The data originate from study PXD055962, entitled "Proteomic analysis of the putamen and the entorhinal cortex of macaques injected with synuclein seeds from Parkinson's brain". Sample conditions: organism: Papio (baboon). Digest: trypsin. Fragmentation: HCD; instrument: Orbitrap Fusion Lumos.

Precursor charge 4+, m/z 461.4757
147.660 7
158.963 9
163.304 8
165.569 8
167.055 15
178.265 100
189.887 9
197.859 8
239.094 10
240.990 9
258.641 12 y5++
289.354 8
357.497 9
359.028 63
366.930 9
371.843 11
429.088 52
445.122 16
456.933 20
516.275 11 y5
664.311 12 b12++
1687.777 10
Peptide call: HEEAPGHRPTTNPNASK (60%) or anything else (40%)
Measured neutral mass: 1841.874 Da